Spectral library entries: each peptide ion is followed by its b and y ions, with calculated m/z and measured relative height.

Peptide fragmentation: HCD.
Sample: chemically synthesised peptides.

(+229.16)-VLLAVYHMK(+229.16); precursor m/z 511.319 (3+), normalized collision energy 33
322.691 62 y3 2+
329.239 6 b1
376.276 45 y1
404.223 15 y4 2+
442.323 10 b2
453.757 3 y5 2+
489.276 2 y6 2+
507.316 100 y2
513.321 14 b7 2+
545.818 1 y7 2+
555.407 24 b3
578.841 3 b8 2+
602.360 2 y8 2+
626.444 73 b4
644.375 44 y3
725.512 66 b5
807.438 12 y4
888.576 35 b6
906.507 1 y5
977.544 1 y6

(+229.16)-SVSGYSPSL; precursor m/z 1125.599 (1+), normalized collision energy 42
219.134 7 y2
316.187 8 y3
317.202 100 b1
416.271 42 b2
503.303 45 b3
560.324 58 b4
723.387 15 b5
810.419 4 b6

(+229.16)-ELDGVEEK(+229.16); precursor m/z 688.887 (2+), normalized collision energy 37
359.213 76 b1
376.276 56 y1
472.297 28 b2
505.318 32 y2
587.324 100 b3
634.361 31 y3
644.345 28 b4
733.429 7 y4
743.414 27 b5
790.451 81 y5
872.456 26 b6
905.478 25 y6
1001.499 19 b7
1018.562 28 y7

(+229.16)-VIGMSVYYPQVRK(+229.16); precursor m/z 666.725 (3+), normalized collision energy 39
316.226 2 y3 2+
329.239 100 b1
376.276 87 y1
428.782 18 y5 2+
442.323 31 b2
510.314 9 y6 2+
532.377 4 y2
591.845 8 y7 2+
630.385 49 b4
641.379 3 y8 2+
684.896 8 y9 2+
717.417 96 b5
750.416 5 y10 2+
759.504 3 y4
778.926 16 y11 2+
816.485 55 b6
835.469 20 y12 2+
856.557 62 y5
979.548 31 b7
1019.620 28 y6
1142.612 11 b8
1182.683 37 y7
1281.752 12 y8
1368.784 20 y9
1499.824 6 y10
1556.846 23 y11
1669.930 10 y12

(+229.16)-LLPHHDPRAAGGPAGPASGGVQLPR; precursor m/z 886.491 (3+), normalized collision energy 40
175.119 8 y1
272.172 7 y2
343.254 31 b1
385.256 3 y3
456.338 31 b2
471.772 1 b6 2+
553.391 2 b3
669.404 2 y6
690.450 7 b4
696.373 1 y16 2+
726.426 4 y7
810.452 3 b14 2+
813.458 4 y8
827.509 2 b5
838.963 4 b15 2+
858.469 100 y19 2+
942.536 21 b6
981.548 8 y10
1038.569 8 y11
1039.589 3 b7
1101.567 3 y23 2+
1109.606 2 y12
1206.659 7 y13
1263.680 4 y14
1320.702 6 y15
1391.739 5 y16
1462.776 6 y17

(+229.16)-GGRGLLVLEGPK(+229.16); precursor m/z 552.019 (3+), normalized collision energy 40
237.168 26 y2 2+
250.661 11 b3 2+
265.679 3 y3 2+
279.172 10 b4 2+
287.192 2 b1
335.714 11 b5 2+
344.213 2 b2
376.276 47 y1
392.256 38 b6 2+
441.790 40 b7 2+
473.328 47 y2
498.332 27 b8 2+
500.314 5 b3
530.350 100 y3
549.360 12 y8 2+
557.336 1 b4
562.853 39 b9 2+
591.364 17 b10 2+
639.890 5 b11 2+
659.393 59 y4
670.420 7 b5
684.432 1 y11 2+
772.477 39 y5
783.504 18 b6
871.545 12 y6
882.572 23 b7
984.629 5 y7
995.656 10 b8
1097.713 10 y8
1124.699 20 b9
1154.735 6 y9
1181.720 11 b10
1278.773 1 b11